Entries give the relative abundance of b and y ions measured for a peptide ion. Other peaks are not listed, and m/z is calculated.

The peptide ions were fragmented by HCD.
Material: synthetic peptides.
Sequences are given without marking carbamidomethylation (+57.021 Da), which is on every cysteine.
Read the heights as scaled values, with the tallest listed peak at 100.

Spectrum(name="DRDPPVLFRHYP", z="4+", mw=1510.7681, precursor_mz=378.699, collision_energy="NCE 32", mz_array=[242.6112, 387.1623, 484.2150, 116.0706, 291.1375, 931.5148, 466.2543, 466.2610, 514.7874, 581.2678, 272.1353, 680.3362, 617.3280, 548.7985], intensity_array=[100, 38, 36, 24, 22, 15, 14, 14, 11, 11, 9, 5, 4, 3], assignment=["b(4)++", "b(3)", "b(4)", "y(1)", "b(5)++", "y(7)", "y(11)+++", "y(7)++", "y(8)++", "b(5)", "b(2)", "b(6)", "b(10)++", "b(9)++"])

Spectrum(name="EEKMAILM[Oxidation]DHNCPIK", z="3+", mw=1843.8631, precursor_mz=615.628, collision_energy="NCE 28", mz_array=[664.3285, 729.8488, 147.1128, 572.2679, 793.8962, 883.4091, 631.3232, 628.8099, 384.6947, 744.8176, 515.7259, 1030.4445, 768.3821, 357.2496, 259.0925, 517.2803, 589.2650, 442.2082, 316.1653, 849.8860], intensity_array=[100, 99, 70, 63, 45, 42, 30, 29, 29, 27, 26, 24, 23, 19, 12, 12, 11, 9, 8, 8], assignment=["y(11)++", "y(12)++", "y(1)", "y(9)++", "y(13)++", "y(7)", "y(5)", "y(10)++", "y(6)++", "b(12)++", "y(8)++", "y(8)", "y(6)", "y(3)", "b(2)", "y(4)", "b(5)", "y(7)++", "y(5)++", "b(14)++"])

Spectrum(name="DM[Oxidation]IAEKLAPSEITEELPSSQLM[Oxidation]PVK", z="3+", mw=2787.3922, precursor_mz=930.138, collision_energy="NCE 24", mz_array=[1002.5289, 888.4495, 501.7681, 837.4006, 343.2340, 1314.6610, 1115.6129, 893.9426, 708.3580, 1201.5769, 817.4124, 657.8341, 601.2921, 558.3101, 772.8793, 1244.6555, 818.4440, 490.2694, 1786.8779, 905.4761, 1415.7086, 263.0696, 147.1128, 376.1537, 1373.6981, 985.5023, 1223.5900, 447.1908, 576.2334, 1673.7938, 902.4559, 704.3284, 731.4120, 1150.0723, 1474.7457, 603.3535, 950.9822, 737.8765, 942.4690, 687.3527, 794.4186, 986.5008, 1072.5343], intensity_array=[100, 33, 23, 18, 15, 9, 8, 7, 7, 7, 6, 6, 6, 6, 5, 5, 5, 5, 5, 4, 4, 4, 3, 3, 3, 3, 3, 3, 3, 2, 2, 2, 2, 2, 2, 2, 2, 1, 1, 1, 1, 1, 1], assignment=["y(9)", "b(8)", "y(9)++", "b(15)++", "y(3)", "b(12)", "y(10)", "b(16)++", "b(13)++", "b(11)", "b(7)", "b(12)++", "b(11)++", "y(10)++", "b(14)++", "y(11)", "y(7)", "y(4)", "b(16)", "y(8)", "b(13)", "b(2)", "y(1)", "b(3)", "y(12)", "b(9)", "b(22)++", "b(4)", "b(5)", "b(15)", "y(16)++", "b(6)", "y(6)", "b(21)++", "y(13)", "y(5)", "y(17)++", "y(13)++", "b(17)++", "y(12)++", "y(14)++", "y(18)++", "b(10)"])

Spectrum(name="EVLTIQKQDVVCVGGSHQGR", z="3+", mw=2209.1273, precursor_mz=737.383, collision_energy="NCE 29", mz_array=[698.3329, 957.4319, 797.4012, 934.9734, 229.1183, 827.9075, 479.2196, 991.5154, 1056.5004, 641.3114, 349.6701, 884.4496, 763.8782, 528.2902, 443.2500, 1055.5731, 528.7538, 1154.6416, 497.2579, 399.2043, 360.1990, 232.1404, 1253.7100, 584.2899, 342.2024], intensity_array=[100, 49, 43, 31, 28, 25, 25, 24, 21, 20, 20, 18, 15, 14, 13, 12, 12, 10, 9, 8, 7, 7, 7, 6, 6], assignment=["y(7)", "y(9)", "y(8)", "y(17)++", "b(2)", "y(15)++", "y(9)++", "y(18)++", "y(10)", "y(6)", "y(7)++", "y(16)++", "y(14)++", "b(9)++", "b(4)", "b(9)", "y(10)++", "b(10)", "y(4)", "y(8)++", "y(3)", "y(2)", "b(11)", "y(5)", "b(3)"])

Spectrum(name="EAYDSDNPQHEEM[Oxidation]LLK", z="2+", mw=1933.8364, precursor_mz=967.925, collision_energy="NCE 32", mz_array=[1140.5718, 147.1128, 260.1969, 201.0870, 915.4604, 728.8405, 867.8856, 781.7886, 778.4015, 1254.6147, 627.8110, 570.7896, 373.2809, 786.3539, 520.3163, 649.3589, 795.2792, 681.2362, 479.1772, 1415.5345, 364.1503, 1456.6737, 1562.5699, 903.4042, 708.2709, 1675.6541, 1286.4919, 1157.4495, 1571.7006, 685.3245, 1369.6416, 1020.3905, 566.2093, 1788.7382, 1043.5190, 838.3307, 894.8727, 1734.7639, 522.2631], intensity_array=[100, 81, 68, 60, 51, 50, 34, 33, 33, 31, 31, 30, 29, 27, 27, 26, 23, 22, 21, 18, 16, 15, 15, 14, 13, 13, 13, 11, 11, 10, 10, 10, 9, 8, 7, 4, 3, 3, 3], assignment=["y(9)", "y(1)", "y(2)", "b(2)", "y(7)", "y(12)++", "y(14)++", "b(13)++", "y(6)", "y(10)", "y(10)++", "y(9)++", "y(3)", "y(13)++", "y(4)", "y(5)", "b(7)", "b(6)", "b(4)", "b(12)", "b(3)", "y(12)", "b(13)", "y(15)++", "b(12)++", "b(14)", "b(11)", "b(10)", "y(13)", "y(11)++", "y(11)", "b(9)", "b(5)", "b(15)", "y(8)", "b(14)++", "b(15)++", "y(14)", "y(8)++"])

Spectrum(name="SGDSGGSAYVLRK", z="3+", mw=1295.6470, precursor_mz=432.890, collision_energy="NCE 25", mz_array=[576.8040, 519.2905, 605.3148, 475.7745, 145.0608, 678.4297, 260.0877, 515.3664, 447.2638, 416.2980, 749.4669, 418.7531, 836.4988, 893.5203, 950.5418, 303.2139, 347.1198, 339.7185, 375.2371, 404.1412, 147.1128, 619.2318, 258.1868, 1037.5739, 461.1627, 782.2952, 548.1947], intensity_array=[100, 96, 77, 51, 39, 24, 23, 19, 16, 16, 12, 6, 6, 6, 5, 5, 5, 5, 4, 3, 2, 2, 2, 1, 1, 1, 1], assignment=["y(11)++", "y(10)++", "y(12)++", "y(9)++", "b(2)", "y(5)", "b(3)", "y(4)", "y(8)++", "y(3)", "y(6)", "y(7)++", "y(7)", "y(8)", "y(9)", "y(2)", "b(4)", "y(5)++", "y(6)++", "b(5)", "y(1)", "b(8)", "y(4)++", "y(10)", "b(6)", "b(9)", "b(7)"])

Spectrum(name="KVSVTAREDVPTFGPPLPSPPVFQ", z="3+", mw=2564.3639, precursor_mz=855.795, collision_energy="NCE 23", mz_array=[147.0764, 897.9911, 990.0334, 990.5149, 587.3188, 294.1448, 1136.6205, 1210.1547, 771.4036, 1085.5950, 543.3011, 715.8856, 744.3963, 841.4490, 981.5404, 490.2660, 792.9227, 986.5266, 493.7669, 884.4876, 642.3513], intensity_array=[100, 85, 75, 61, 57, 57, 57, 44, 28, 17, 15, 15, 14, 12, 12, 9, 8, 8, 7, 7, 6], assignment=["y(1)", "b(17)++", "b(19)++", "y(18)++", "y(5)", "y(2)", "b(22)++", "b(23)++", "y(7)", "b(10)", "b(10)++", "b(13)++", "b(14)++", "b(16)++", "y(9)", "y(4)", "b(15)++", "b(9)", "b(9)++", "y(8)", "b(12)++"])

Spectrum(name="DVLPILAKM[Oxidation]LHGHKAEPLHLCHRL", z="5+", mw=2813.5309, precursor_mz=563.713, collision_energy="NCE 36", mz_array=[132.1019, 215.1026, 698.3718, 698.3766, 523.2806, 523.2899, 759.7455, 722.0508, 418.2214, 585.2926, 784.4174, 797.4327, 797.4402, 835.4355, 687.3771, 568.9670, 1045.5724, 852.9468, 425.2619, 504.2735, 655.6735, 755.9066, 349.6920, 288.2030, 948.5196, 721.4028, 587.8111, 328.1867, 481.2710, 590.6625, 474.7635], intensity_array=[100, 75, 47, 47, 44, 44, 38, 31, 29, 26, 24, 16, 16, 15, 15, 10, 9, 9, 8, 8, 7, 7, 7, 6, 5, 5, 4, 3, 3, 3, 3], assignment=["y(1)", "b(2)", "y(17)+++", "y(5)", "y(13)+++", "y(8)++", "y(19)+++", "y(18)+++", "y(6)++", "y(4)", "y(13)++", "b(21)+++", "y(20)+++", "y(6)", "y(11)++", "y(14)+++", "y(8)", "y(14)++", "y(3)", "y(12)+++", "y(16)+++", "y(12)++", "y(5)++", "y(2)", "y(7)", "b(13)++", "y(9)++", "b(3)", "b(13)+++", "b(16)+++", "y(7)++"])

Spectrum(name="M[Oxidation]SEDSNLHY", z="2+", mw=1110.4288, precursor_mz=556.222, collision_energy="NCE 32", mz_array=[319.1401, 748.3260, 633.2991, 877.3687, 235.0747, 964.4007, 432.2242, 182.0812, 364.1173, 546.2671, 793.3033, 479.1442, 465.6847, 680.2192, 317.1532], intensity_array=[100, 63, 50, 36, 35, 32, 18, 16, 15, 13, 11, 4, 3, 2, 2], assignment=["y(2)", "y(6)", "y(5)", "y(7)", "b(2)", "y(8)", "y(3)", "y(1)", "b(3)", "y(4)", "b(7)", "b(4)", "b(8)++", "b(6)", "y(5)++"])

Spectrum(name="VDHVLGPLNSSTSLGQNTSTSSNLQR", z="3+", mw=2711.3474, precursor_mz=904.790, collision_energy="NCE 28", mz_array=[892.4483, 1292.6189, 1107.5389, 993.4960, 805.4163, 175.1190, 704.3686, 617.3365, 564.3140, 303.1775, 1420.7430, 1235.5974, 945.5153, 530.3045, 910.9605, 884.4270, 1005.0004, 1477.7645, 621.3355, 1220.6270, 703.3552, 1405.7030, 1307.6591, 803.4152, 797.3950, 860.4366, 1032.5472, 451.2299, 831.4723, 226.1186, 516.7773, 473.2613], intensity_array=[100, 61, 61, 55, 44, 43, 39, 28, 25, 24, 22, 22, 21, 16, 16, 15, 15, 14, 13, 13, 12, 11, 11, 11, 11, 10, 10, 10, 10, 9, 9, 5], assignment=["y(8)", "y(12)", "y(10)", "y(9)", "y(7)", "y(1)", "y(6)", "y(5)", "b(5)", "y(2)", "b(14)", "y(11)", "b(9)", "y(4)", "b(18)++", "y(17)++", "b(20)++", "b(15)", "b(6)", "b(12)", "y(13)++", "y(13)", "b(13)", "b(16)++", "y(15)++", "b(17)++", "b(10)", "b(4)", "b(8)", "b(4)++", "b(10)++", "b(9)++"])

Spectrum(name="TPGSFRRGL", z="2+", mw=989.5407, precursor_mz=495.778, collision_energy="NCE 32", mz_array=[445.2538, 132.1019, 401.7196, 430.2303, 792.4475, 199.1077, 345.2245], intensity_array=[100, 27, 24, 22, 22, 14, 9], assignment=["y(8)++", "y(1)", "b(7)++", "b(8)++", "y(7)", "b(2)", "y(3)"])

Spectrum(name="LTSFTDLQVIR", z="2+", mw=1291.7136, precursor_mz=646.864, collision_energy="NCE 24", mz_array=[1078.5891, 844.4887, 215.1390, 743.4410, 991.5571, 175.1190, 628.4141, 1179.6368, 515.3300, 539.7982, 590.3220, 288.2030, 387.2714, 778.3981, 302.1711, 496.2822, 1005.5251, 665.3141, 449.2395, 422.7480], intensity_array=[100, 59, 49, 27, 22, 17, 14, 13, 13, 12, 12, 11, 11, 10, 8, 6, 5, 5, 4, 3], assignment=["y(9)", "y(7)", "b(2)", "y(6)", "y(8)", "y(1)", "y(5)", "y(10)", "y(4)", "y(9)++", "y(10)++", "y(2)", "y(3)", "b(7)", "b(3)", "y(8)++", "b(9)", "b(6)", "b(4)", "y(7)++"])

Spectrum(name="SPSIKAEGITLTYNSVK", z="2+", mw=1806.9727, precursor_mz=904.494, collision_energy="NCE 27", mz_array=[1295.6842, 1095.6045, 712.3932, 1224.6471, 584.3402, 925.4989, 713.3828, 1423.7792, 883.4883, 812.4512, 513.3031, 768.9352, 385.2082, 610.3195, 272.1241, 711.3672, 447.2562, 781.9067, 333.2133, 860.9776, 824.4512, 1097.6201, 147.1128, 185.0921, 246.1812], intensity_array=[100, 65, 63, 56, 48, 48, 46, 41, 40, 39, 36, 32, 29, 27, 26, 23, 15, 14, 13, 12, 11, 11, 10, 9, 6], assignment=["y(12)", "y(10)", "y(13)++", "y(11)", "b(6)", "y(8)", "b(7)", "y(13)", "b(9)", "y(15)++", "b(5)", "y(14)++", "b(4)", "y(5)", "b(3)", "y(6)", "y(4)", "b(15)++", "y(3)", "y(16)++", "y(7)", "b(11)", "y(1)", "b(2)", "y(2)"])